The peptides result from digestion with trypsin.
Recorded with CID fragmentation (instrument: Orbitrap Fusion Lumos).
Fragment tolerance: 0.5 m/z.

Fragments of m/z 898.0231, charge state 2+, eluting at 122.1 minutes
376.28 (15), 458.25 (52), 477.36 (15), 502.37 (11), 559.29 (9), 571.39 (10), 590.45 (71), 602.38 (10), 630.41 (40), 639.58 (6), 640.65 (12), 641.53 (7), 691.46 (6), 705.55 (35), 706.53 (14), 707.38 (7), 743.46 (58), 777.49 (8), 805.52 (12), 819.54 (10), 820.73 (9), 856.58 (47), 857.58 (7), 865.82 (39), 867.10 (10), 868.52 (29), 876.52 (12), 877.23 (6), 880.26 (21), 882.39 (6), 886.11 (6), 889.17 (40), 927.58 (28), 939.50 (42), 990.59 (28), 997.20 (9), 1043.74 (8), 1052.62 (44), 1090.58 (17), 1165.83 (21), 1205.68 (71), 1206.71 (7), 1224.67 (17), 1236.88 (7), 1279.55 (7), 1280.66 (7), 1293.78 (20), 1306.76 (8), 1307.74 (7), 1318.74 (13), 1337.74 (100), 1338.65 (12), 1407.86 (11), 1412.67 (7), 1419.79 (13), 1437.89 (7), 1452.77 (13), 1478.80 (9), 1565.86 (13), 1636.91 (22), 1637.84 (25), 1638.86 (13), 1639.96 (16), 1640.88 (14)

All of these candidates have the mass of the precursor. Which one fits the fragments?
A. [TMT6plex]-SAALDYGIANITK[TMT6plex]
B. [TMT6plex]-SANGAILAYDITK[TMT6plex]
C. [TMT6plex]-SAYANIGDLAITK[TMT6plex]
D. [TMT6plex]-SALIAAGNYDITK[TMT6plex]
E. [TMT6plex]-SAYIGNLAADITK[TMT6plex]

Option: B; peptide: [TMT6plex]-SANGAILAYDITK[TMT6plex]. Ion types: b and y; matched: 8 for A, 22 for B, 9 for C, 12 for D and 10 for E.

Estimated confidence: 99%
Explained peaks:
376.28  y1
477.36  y2
502.37  b3
559.29  b4
590.45  y3
602.38  a5
630.41  b5
705.55  y4
706.53  y4+i
743.46  b6
856.58  b7
857.58  b7+i
868.52  y5
889.17  p-H2O²⁺
927.58  b8
939.50  y6
1052.62  y7
1090.58  b9
1165.83  y8
1205.68  b10
1206.71  b10+i
1236.88  y9
1293.78  y10
1318.74  b11
1407.86  y11
1419.79  b12
1478.80  y12